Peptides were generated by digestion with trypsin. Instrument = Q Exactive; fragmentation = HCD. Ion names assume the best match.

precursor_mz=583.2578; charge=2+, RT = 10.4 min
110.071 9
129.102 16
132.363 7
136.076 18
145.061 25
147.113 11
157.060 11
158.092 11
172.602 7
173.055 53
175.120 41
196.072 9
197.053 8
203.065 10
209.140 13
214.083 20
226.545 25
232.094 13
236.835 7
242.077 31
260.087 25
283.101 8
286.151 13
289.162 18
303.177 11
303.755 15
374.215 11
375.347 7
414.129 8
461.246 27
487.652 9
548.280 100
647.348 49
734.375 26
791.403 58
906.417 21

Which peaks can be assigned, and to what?
145.06 is a2; 158.09 is y1-NH3; 173.06 is b2; 175.12 is y1; 203.07 is internal SD; 232.09 is a3; 242.08 is b3-H2O; 260.09 is b3; 286.15 is y3-NH3; 303.18 is y3; 374.22 is y4; 414.13 is b5-H2O; 461.25 is y5; 548.28 is y6; 647.35 is y7; 734.38 is y8; 791.40 is y9; 906.42 is y10

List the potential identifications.
DGSDGSVSSAGAR (almost certain)

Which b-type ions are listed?
b2 and b3.

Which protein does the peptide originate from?
Phosphatidylserine synthase (Pss, Q9VPD3), residues 52 to 64.